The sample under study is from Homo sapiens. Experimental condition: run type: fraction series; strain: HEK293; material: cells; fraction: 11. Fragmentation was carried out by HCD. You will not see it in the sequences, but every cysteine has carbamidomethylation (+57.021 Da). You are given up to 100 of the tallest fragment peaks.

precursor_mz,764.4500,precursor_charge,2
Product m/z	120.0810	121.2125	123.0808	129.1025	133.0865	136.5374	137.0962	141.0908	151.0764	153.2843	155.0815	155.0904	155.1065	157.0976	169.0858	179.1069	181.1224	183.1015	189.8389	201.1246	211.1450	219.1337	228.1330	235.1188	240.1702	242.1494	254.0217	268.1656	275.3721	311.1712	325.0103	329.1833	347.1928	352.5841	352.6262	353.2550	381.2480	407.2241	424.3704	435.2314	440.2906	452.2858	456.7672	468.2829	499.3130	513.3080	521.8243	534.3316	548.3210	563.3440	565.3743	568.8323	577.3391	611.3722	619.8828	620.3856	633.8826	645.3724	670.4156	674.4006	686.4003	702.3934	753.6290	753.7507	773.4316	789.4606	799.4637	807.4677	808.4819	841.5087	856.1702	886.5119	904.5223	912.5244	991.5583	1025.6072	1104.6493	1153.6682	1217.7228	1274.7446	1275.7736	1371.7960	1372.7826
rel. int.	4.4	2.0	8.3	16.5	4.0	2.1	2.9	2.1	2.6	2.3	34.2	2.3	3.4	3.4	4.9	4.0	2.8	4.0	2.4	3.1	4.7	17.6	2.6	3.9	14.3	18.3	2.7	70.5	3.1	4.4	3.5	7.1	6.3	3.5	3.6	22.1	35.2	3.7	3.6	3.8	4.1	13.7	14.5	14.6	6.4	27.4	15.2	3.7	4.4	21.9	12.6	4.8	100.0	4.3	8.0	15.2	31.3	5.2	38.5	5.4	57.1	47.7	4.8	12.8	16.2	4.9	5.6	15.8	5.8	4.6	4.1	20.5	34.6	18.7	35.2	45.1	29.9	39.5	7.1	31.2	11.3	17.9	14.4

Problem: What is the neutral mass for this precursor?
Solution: Mass (neutral) 1526.885 Da, computed as (m/z − 1.00728) × 2.

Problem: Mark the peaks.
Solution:
129.10 → a1
157.10 → b1
201.12 → y2-18
219.13 → y2
268.17 → int(PGL)
311.17 → b3
329.18 → y3-18
347.19 → y3
381.25 → int(PGLL)
435.23 → int(LSPH)
452.29 → int(PLLQ)
468.28 → int(PGLLS)
565.37 → int(PLLQL)
670.42 → y6
686.40 → y13^2
789.46 → y7-18
807.47 → y7
886.51 → y8-18
904.52 → y8
991.56 → y9
1104.65 → y10
1217.72 → y11
1274.74 → y12
1371.80 → y13

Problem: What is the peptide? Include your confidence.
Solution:
1. [Carbamyl]-IPGLLSPHPLLQLS - 99%

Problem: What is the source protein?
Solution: Fatty acid synthase (FASN, P49327), residues 1256 to 1269.

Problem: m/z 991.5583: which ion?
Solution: m/z 991.5583 represents y9, namely the last 9 residues (SPHPLLQLS), charge 1+.

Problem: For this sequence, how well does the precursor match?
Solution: We calculate m/z 764.4483, so the error is +2.2 ppm.